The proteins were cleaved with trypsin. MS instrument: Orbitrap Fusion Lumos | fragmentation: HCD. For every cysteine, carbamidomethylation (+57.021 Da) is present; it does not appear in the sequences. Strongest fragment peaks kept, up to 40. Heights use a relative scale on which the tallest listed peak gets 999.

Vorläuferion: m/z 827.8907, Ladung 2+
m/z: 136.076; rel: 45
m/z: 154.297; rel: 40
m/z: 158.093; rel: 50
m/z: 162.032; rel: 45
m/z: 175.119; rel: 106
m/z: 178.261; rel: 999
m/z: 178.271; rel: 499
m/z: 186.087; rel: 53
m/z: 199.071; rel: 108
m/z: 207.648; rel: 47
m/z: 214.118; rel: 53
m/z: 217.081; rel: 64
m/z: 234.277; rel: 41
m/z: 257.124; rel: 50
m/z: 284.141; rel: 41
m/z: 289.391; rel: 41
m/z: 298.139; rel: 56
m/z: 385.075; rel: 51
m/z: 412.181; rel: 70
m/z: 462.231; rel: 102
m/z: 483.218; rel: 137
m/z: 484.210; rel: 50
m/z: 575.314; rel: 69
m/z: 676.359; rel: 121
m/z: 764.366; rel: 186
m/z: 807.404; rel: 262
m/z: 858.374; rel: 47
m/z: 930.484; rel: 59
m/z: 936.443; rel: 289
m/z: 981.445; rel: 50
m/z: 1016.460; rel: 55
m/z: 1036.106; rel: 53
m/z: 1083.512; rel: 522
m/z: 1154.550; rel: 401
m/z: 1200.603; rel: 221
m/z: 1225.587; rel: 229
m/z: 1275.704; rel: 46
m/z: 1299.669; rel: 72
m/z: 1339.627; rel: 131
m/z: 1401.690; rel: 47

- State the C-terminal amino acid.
  The residue is arginine (R).

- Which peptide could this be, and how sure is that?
  * ESVNAAFEMTLTEGR (prob. 99%)

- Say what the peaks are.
  175.12	y1
462.23	y4
575.31	y5
676.36	y6
807.40	y7
936.44	y8
1083.51	y9
1154.55	y10
1225.59	y11
1339.63	y12
217.08	b2
158.09	y1-NH3
199.07	b2-H2O
298.14	b3-H2O
412.18	b4-H2O
483.22	b5-H2O
186.09	int NA
214.12	int VN
257.12	int NAA